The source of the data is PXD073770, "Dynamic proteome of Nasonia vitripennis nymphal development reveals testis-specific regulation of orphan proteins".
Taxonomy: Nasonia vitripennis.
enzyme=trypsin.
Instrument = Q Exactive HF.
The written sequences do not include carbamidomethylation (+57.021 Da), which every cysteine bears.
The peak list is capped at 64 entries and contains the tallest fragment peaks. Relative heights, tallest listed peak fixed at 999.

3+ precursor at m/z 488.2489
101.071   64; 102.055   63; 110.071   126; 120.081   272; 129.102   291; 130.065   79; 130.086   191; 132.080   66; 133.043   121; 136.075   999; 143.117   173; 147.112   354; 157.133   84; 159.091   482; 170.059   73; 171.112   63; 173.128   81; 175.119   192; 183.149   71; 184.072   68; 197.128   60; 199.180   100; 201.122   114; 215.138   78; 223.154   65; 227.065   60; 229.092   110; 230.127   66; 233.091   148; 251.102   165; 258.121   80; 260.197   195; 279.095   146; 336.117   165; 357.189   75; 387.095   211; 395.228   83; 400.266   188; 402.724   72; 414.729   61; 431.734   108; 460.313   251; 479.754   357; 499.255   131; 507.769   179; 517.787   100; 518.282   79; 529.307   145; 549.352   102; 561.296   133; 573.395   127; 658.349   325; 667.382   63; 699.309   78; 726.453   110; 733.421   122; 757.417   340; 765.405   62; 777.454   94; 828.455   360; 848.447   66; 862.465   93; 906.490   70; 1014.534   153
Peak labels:
  175.12 y1+ +R
  400.27 y3+ +PK
  529.31 y4+ +E
  658.35 y5+ +E
  757.42 y6+ +V
  828.46 y7+ +A
  414.73 y7++
  1014.53 y8+ +W
  507.77 y8++
  279.10 b2+ +YD
  336.12 b3+ +G
  499.26 y8-NH3++
  251.10 a2+
  143.12 int. GI-CO
  171.11 int. GI
  230.13 int. WA-CO
  258.12 int. WA
  357.19 int. GIW
  102.06 immonium E
  136.08 immonium Y
  159.09 immonium W
Match: YDGIWAVEEPKR (prob. 99%)
PTMs: none; Chemical formula: C67H99N17O20; Error: -0.2 ppm; Share of listed intensity explained: 46%; Bonds covered: 9 of 11; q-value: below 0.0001; From protein: Calnexin (100124226, A0A7M7QIR3); Residues: 91-102; Residues the ladder does not order: Y1-D2, P10-K11